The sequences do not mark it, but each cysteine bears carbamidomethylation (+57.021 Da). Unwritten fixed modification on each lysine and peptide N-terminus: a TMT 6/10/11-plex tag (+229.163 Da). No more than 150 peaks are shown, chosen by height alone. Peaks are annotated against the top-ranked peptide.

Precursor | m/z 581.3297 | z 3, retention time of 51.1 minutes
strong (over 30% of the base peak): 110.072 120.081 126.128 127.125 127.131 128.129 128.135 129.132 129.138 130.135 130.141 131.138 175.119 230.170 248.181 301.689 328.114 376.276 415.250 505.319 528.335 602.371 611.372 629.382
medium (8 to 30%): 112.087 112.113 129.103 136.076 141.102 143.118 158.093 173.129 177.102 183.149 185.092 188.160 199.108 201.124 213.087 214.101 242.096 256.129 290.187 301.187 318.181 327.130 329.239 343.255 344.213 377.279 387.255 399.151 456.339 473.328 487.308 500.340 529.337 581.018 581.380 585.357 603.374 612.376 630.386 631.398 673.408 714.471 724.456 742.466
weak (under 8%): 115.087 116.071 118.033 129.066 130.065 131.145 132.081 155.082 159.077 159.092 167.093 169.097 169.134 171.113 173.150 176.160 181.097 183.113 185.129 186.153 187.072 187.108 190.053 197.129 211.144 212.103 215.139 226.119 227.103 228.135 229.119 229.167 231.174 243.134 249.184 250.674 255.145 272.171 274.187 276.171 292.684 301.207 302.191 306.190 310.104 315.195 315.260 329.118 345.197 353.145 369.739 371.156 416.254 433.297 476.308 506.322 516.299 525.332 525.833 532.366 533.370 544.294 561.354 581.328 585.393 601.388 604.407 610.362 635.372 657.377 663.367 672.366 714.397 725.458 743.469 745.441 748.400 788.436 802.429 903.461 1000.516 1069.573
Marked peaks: 376.28 [y1], 505.32 [y2], 602.37 [y3], 301.69 [y3++], 673.41 [y4], 788.44 [y5], 903.46 [y6], 1000.52 [y7], 344.21 [b1], 415.25 [b2], 528.34 [b3], 629.38 [b4], 742.47 [b5], 1069.57 [b8], 487.31 [y2-H2O], 292.68 [y3-H2O++], 611.37 [b4-H2O], 724.46 [b5-H2O], 387.26 [a2], 500.34 [a3], 601.39 [a4], 714.47 [a5], 581.33 [p+++], 328.11 [int(PDD)], 399.15 [int(PDDA)], 230.17 [tag ion], 126.13 [reporter ion], 127.13 [reporter ion], 127.13 [reporter ion], 128.13 [reporter ion], 128.14 [reporter ion], 129.13 [reporter ion], 129.14 [reporter ion], 130.14 [reporter ion], 130.14 [reporter ion], 131.14 [reporter ion], 131.15 [reporter ion], 231.17 [tag ion isotope], 302.19 [y3++ isotope], 329.12 [int(PDD) isotope], 377.28 [y1 isotope], 416.25 [b2 isotope], 506.32 [y2 isotope], 529.34 [b3 isotope], 603.37 [y3 isotope], 612.38 [b4-H2O isotope], 630.39 [b4 isotope], 725.46 [b5-H2O isotope], 743.47 [b5 isotope]
Possible sequences:
1. NAITLPDDAPEK (confidence 99%)
Molecular formula: C71[13C]8H130N16[15N]2O25 | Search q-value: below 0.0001 | Observed mass: 1740.967 Da

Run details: Sample organism: Synechococcus elongatus PCC 7942 = FACHB-805. Conditions of this sample: strain: PCC 7942. Digested with trypsin. Acquisition instrument: Q Exactive HF.